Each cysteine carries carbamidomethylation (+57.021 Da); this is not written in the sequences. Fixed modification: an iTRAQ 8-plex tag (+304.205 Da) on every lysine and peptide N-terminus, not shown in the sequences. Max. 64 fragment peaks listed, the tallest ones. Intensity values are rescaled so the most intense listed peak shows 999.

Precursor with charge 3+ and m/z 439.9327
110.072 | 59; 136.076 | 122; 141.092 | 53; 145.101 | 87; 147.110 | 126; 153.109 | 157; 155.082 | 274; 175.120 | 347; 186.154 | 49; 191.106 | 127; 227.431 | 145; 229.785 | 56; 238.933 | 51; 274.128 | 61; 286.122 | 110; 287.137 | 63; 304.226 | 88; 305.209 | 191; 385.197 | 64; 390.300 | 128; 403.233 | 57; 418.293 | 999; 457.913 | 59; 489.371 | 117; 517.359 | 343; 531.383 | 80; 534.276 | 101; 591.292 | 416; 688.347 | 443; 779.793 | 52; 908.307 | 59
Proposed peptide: LVLPGMVER, possible; or IVLPGMVER, possible
These differ only by I and L, which have the same mass.
Observed mass: 1316.776 Da
Annotation under the best match:
b1: 418.293
y6: 688.347
y5: 591.292
y1: 175.120
b2: 517.359
internal PG: 155.082
a1: 390.300
a2: 489.371
internal PGM: 286.122
y4: 534.276
y2-NH3: 287.137
y3: 403.233

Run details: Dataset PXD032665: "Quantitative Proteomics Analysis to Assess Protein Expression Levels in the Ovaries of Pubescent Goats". The analysed material came from Capra hircus. The sample: strain: Anhui white goat; material: ovary; itraq mix: prepubertal and pubertal ovaries. The protein sample was treated with trypsin for digestion. The data come from Q Exactive HF.